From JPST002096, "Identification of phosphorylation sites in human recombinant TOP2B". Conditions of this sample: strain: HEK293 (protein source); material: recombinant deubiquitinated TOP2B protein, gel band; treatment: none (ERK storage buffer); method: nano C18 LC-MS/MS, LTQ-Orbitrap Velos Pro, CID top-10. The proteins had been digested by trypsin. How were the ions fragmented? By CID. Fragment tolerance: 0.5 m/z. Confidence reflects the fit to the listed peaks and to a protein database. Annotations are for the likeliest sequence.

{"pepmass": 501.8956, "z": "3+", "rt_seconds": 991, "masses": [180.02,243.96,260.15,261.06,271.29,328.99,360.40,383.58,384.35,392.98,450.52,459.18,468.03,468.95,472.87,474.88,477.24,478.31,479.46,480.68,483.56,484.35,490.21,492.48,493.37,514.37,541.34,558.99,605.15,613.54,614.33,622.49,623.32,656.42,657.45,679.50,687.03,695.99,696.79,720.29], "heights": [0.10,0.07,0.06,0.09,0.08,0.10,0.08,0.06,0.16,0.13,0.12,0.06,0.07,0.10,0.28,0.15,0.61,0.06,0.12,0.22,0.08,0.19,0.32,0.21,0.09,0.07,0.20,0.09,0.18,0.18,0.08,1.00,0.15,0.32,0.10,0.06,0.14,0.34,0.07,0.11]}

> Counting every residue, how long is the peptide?
Peptide length = 13 residues.

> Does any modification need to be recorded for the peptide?
Yes: oxidation on M2.

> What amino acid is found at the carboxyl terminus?
Lysine [K].

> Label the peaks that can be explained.
622.49: y11++
477.24: b4
695.99: y12++
656.42: y6
541.34: y5
484.35: y4
605.15: b5
392.98: y7++
450.52: y8++
720.29: b6
657.45: y6 isotope
328.99: y6++
261.06: b2
271.29: y5++
514.37: y9++
478.31: b4 isotope
679.50: b12++
260.15: y2
459.18: b4-H2O

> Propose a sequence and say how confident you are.
IM(+15.99)TDQDQDGSHIK
How sure: 99%

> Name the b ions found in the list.
b2, b4, b5, b6 and b12.

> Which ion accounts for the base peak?
It is y11++ at m/z 622.49: the last 11 residues (TDQDQDGSHIK), charge 2+.

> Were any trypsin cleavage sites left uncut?
Missed sites: 0.

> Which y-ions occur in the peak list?
y2, y4, y5, y6, y7, y8, y9, y11 and y12.